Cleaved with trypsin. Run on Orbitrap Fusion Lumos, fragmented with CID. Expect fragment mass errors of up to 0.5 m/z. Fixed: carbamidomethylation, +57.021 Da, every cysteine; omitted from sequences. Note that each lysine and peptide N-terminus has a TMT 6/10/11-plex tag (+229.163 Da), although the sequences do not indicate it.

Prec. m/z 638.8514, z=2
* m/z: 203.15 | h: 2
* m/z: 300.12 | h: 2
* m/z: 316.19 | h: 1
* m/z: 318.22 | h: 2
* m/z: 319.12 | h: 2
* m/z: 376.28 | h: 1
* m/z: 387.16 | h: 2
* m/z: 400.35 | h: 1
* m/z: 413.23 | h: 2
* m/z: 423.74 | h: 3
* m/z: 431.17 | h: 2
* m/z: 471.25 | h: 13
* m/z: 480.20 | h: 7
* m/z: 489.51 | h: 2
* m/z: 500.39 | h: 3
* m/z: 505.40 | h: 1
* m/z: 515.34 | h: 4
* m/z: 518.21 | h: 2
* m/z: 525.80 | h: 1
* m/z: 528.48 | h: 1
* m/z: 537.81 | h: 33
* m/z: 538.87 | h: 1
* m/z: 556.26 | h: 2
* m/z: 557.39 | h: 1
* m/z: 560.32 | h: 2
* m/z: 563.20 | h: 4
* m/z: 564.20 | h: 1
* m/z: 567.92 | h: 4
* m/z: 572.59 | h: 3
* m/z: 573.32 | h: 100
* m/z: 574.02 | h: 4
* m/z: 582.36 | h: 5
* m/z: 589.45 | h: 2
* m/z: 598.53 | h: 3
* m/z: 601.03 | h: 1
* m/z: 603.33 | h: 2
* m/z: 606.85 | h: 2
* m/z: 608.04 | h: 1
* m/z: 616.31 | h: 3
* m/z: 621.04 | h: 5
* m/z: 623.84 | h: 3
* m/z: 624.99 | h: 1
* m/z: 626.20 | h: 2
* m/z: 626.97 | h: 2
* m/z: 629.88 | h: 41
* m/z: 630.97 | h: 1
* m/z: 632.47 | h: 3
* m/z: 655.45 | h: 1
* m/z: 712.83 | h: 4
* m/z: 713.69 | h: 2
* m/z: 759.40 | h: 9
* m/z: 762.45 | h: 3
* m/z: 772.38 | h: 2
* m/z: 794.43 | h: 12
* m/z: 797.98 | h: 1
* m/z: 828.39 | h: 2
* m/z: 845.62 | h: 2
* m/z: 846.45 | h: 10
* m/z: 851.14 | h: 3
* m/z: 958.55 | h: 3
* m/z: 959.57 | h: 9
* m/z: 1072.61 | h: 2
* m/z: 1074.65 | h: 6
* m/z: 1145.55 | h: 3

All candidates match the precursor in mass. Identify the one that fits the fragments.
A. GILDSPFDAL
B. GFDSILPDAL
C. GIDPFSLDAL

Result: C, GIDPFSLDAL.

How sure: 99%
Ion assignments: y3 (318.22) | y5-H2O (500.39) | b3 (515.34) | y5 (518.21) | precursor-H2O++ (629.88) | b5 (759.40) | y7 (762.45) | b6 (846.45) | b7 (959.57) | b8 (1074.65) | b9 (1145.55)